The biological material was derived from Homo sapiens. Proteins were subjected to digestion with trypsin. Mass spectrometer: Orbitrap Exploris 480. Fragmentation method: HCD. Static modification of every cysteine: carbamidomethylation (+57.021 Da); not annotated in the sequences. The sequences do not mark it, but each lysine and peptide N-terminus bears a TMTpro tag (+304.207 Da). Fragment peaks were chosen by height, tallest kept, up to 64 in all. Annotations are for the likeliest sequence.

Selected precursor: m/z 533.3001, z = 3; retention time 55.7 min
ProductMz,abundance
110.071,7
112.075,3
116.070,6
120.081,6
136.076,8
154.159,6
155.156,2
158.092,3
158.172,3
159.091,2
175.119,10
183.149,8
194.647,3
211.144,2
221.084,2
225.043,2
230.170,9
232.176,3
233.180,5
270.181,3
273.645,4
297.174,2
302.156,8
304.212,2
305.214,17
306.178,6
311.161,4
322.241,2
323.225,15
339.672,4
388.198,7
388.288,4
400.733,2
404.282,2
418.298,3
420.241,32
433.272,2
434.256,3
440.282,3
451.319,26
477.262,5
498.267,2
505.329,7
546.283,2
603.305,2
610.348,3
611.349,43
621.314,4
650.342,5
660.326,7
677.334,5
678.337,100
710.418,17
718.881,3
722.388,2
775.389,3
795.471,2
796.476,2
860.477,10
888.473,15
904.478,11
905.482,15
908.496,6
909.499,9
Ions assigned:
| m/z | ion |
|---|---|
| 183.149 | int PL-CO |
| 211.144 | int PL |
| 305.214 | intact tag |
| 306.178 | y2^2+ |
| 451.319 | y1 |
| 477.262 | b2 |
| 546.283 | b3-H2O |
| 603.305 | b4-H2O |
| 611.349 | y2 |
| 621.314 | b4 |
| 650.342 | a5 |
| 660.326 | b5-H2O |
| 678.337 | b5 |
| 710.418 | y3 |
| 775.389 | b6 |
| 860.477 | a7 |
| 888.473 | b7 |
Shortlist: {"GDSGGPLVCK": 0.98}
Modified residues: only the fixed ones; Mass error: -0.4 ppm; Bonds covered: 7 of 9; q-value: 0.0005; Precursor neutral mass: 1596.878 Da; Residues whose order the peaks leave open: G1-D2, S3-G4